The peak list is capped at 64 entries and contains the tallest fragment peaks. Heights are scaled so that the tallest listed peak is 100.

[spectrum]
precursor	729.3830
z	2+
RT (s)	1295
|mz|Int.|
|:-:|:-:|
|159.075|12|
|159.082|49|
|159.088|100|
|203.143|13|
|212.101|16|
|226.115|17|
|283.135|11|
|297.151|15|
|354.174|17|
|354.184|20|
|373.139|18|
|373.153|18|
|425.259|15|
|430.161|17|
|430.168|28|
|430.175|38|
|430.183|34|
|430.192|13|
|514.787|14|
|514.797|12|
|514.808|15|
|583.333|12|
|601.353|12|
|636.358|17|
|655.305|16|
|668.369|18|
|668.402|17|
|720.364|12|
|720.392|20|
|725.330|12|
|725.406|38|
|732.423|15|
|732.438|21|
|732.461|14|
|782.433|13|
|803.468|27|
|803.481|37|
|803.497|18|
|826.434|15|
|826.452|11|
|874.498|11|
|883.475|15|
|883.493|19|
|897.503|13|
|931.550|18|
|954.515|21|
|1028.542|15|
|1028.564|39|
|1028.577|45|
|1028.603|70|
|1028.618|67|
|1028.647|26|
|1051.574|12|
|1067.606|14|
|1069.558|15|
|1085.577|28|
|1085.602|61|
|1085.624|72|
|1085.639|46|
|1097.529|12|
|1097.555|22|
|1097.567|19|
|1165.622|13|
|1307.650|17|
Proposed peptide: DAWGPGAAKSGVGTAL 99%
Modified residues: none; Calculated mass: 1456.7310 Da; Error: +14.0 ppm; Intensity explained: 26%; From protein: Transferrin receptor protein 1 (TFRC, P02786)
Peak identities:
- y2, 203.143
- y8, 732.423
- y9, 803.468
- y10, 874.498
- y11, 931.550
- y12, 1028.577
- y12 2+, 514.787
- y13, 1085.602
- y14 2+, 636.358
- b3, 373.153
- b4, 430.175
- b7, 655.305
- b12, 1097.529
- y13-H2O, 1067.606
- a2, 159.075
- a12, 1069.558
- p-H2O 2+, 720.364
- GPG internal, 212.101
- PGAAK internal, 425.259

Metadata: Source organism: Homo sapiens. Recorded for this sample: run type: fraction series; strain: IHW09075; material: HLA-homozygous B lymphoblastoid cells; medium: RPMI with 15% fetal bovine serum and sodium pyruvate; extract: HLA-DQ-bound peptides (SPVL3 antibody affinity eluate); fraction: RP-HPLC fraction 20. The peptides were analyzed without enzymatic digestion. Instrument of acquisition: TripleTOF 5600.